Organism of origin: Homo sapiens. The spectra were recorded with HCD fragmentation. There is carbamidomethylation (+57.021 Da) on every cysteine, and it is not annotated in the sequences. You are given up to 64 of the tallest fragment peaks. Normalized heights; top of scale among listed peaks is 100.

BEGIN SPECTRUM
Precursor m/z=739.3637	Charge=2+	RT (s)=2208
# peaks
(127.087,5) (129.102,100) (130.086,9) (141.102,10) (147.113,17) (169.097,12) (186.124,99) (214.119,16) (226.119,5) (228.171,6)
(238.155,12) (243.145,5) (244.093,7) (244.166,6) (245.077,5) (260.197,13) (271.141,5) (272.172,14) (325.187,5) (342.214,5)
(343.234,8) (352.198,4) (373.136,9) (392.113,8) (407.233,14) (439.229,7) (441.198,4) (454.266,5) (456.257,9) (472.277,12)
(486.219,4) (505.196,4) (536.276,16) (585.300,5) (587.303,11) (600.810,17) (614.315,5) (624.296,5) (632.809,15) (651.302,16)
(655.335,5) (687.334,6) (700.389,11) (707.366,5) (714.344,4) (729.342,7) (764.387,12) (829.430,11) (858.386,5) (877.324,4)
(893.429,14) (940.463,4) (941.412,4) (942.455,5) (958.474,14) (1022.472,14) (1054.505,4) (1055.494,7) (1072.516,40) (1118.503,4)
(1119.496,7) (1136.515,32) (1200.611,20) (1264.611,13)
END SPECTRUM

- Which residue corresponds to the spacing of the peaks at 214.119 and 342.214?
  Difference 128.095, in line with lysine (K) (residue mass 128.095).

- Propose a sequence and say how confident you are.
  NVKNEEIDEM[Oxidation]IK 99%

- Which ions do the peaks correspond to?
  129.102 (y1-H2O); 130.086 (y1-NH3); 147.113 (y1); 186.124 (a2); 214.119 (b2); 228.171 (int(VK)); 243.145 (int(KN)); 244.093 (int(NE)); 245.077 (int(DE)); 260.197 (y2); 325.187 (b3-NH3); 342.214 (b3); 343.234 (y3-CH4SO); 373.136 (int(NEE)); 392.113 (int(DEM[Oxidation])); 407.233 (y3); 439.229 (b4-NH3); 456.257 (b4); 472.277 (y4-CH4SO); 486.219 (int(NEEI)); 505.196 (int(IDEM[Oxidation])); 536.276 (y4); 585.300 (b5); 587.303 (y5-CH4SO); 600.810 (y10-CH4SO²⁺); 624.296 (y10-NH3²⁺); 632.809 (y10²⁺); 651.302 (y5); 700.389 (y6-CH4SO); 707.366 (prec-CH4SO²⁺); 714.344 (b6); 764.387 (y6); 829.430 (y7-CH4SO); 893.429 (y7); 942.455 (b8); 958.474 (y8-CH4SO); 1022.472 (y8); 1072.516 (y9-CH4SO); 1118.503 (y9-H2O); 1119.496 (y9-NH3); 1136.515 (y9); 1200.611 (y10-CH4SO); 1264.611 (y10)

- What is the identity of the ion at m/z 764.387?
  Peak m/z 764.387 -> y6: the last 6 residues (IDEMIK), charge 1+.

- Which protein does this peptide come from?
  Myosin regulatory light chain 2, ventricular/cardiac muscle isoform (MYL2, P10916), residues 60 to 71.

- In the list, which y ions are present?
  y1, y2, y3, y4, y5, y6, y7, y8, y9 and y10.

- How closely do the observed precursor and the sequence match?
  Taking 739.3638 as the calculated m/z, the error equals -0.1 ppm.